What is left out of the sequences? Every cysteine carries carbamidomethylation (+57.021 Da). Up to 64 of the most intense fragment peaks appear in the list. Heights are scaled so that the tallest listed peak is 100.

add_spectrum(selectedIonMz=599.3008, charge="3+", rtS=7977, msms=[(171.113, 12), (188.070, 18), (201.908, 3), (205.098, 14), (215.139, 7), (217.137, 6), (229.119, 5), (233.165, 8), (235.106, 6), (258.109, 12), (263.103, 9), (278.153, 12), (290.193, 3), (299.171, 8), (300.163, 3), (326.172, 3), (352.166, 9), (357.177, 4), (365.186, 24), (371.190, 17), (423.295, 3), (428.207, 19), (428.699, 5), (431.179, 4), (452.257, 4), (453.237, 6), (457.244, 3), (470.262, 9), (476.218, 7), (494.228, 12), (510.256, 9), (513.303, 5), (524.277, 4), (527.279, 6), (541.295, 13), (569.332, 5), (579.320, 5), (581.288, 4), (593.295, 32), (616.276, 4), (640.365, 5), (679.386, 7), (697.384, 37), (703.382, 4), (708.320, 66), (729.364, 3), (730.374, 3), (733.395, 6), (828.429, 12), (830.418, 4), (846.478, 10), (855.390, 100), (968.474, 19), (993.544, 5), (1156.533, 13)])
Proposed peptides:
1. AVQELVGMIFDVESMK	0.99
Calculated mass: 1794.8896 Da
Mass error: -5.0 ppm
Matched intensity: 74%
Backbone bonds with an ion: 13 of 15
Observed mass: 1794.881 Da
Peak assignments: y2+ 278.153; y3+ 365.186; y4+ 494.228; y5+ 593.295; y6+ 708.320; y7+ 855.390; y8+ 968.474; y10+ 1156.533; b2+ 171.113; b3+ 299.171; b4+ 428.207; b5+ 541.295; b6+ 640.365; b7+ 697.384; b8+ 828.429; y4-H2O+ 476.218; b5-NH3+ 524.277; a5+ 513.303; internal-VE 229.119; internal-FD-CO 235.106; internal-QE 258.109; internal-FD 263.103; internal-VQE 357.177; internal-QEL 371.190; internal-DVES 431.179; internal-VQEL 470.262

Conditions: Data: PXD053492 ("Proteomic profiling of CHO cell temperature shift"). The sample was taken from Cricetulus griseus. The sample: strain: CHO-K1 (monoclonal antibody producing); material: cells; medium: SFM-II; treatment: temperature shift to 31 °C. The proteins had been digested by trypsin. Data were collected with HCD fragmentation on Orbitrap Eclipse.